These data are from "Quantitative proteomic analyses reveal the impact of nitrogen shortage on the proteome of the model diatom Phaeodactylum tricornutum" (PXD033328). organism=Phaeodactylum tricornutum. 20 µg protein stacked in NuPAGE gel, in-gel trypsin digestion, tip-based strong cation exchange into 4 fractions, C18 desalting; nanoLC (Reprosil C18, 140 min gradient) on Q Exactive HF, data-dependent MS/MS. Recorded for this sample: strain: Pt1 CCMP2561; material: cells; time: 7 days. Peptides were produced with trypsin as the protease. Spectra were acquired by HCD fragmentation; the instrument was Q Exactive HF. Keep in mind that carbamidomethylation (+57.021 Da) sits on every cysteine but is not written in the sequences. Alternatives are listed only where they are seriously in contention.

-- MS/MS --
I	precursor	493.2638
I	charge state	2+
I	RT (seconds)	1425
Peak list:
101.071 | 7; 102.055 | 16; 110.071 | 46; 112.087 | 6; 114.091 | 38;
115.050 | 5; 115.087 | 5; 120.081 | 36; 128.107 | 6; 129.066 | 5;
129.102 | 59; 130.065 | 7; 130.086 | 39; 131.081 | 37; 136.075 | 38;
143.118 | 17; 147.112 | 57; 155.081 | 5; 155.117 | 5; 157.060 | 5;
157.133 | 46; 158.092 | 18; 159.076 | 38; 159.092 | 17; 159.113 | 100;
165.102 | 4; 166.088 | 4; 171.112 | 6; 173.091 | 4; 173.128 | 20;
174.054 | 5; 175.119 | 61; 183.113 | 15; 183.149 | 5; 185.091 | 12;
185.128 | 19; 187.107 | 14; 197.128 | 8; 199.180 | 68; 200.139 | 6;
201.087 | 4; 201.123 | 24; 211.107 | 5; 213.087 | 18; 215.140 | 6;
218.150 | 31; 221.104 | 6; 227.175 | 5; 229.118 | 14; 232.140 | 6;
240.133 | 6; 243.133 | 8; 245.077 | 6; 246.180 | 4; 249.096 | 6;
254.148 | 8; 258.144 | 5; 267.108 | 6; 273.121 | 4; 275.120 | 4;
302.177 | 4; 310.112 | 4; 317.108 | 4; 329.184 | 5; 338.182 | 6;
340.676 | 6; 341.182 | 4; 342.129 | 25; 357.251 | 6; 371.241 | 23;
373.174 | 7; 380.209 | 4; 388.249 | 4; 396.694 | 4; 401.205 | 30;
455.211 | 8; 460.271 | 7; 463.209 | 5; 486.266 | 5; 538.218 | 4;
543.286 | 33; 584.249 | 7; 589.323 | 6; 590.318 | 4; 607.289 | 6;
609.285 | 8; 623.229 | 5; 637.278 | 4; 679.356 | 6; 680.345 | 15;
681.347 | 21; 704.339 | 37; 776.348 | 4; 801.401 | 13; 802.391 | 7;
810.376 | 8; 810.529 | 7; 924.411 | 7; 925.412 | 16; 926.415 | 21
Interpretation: LAPDELEAK (near certain, 99%)
Elemental formula: C43H72N10O16 | Theoretical neutral mass: 984.5128 Da | Precursor mass error: +0.3 ppm | Share of listed intensity explained: 29% | Cleavages seen: 6 of 8 | Protein: Uncharacterized protein (PHATRDRAFT_43207, B7FQZ8) | Location: 626-634 | Precursor neutral mass: 984.513 Da
Fragment matches: 147.112: y1, 218.150: y2, 460.271: y4, 589.323: y5, 704.339: y6, 801.401: y7, 401.205: y7++, 185.128: b2, 129.102: y1-H2O, 130.086: y1-NH3, 200.139: y2-H2O, 201.123: y2-NH3, 329.184: y3-H2O, 157.133: a2, 342.129: PDE internal, 455.211: PDEL internal, 102.055: Imm-E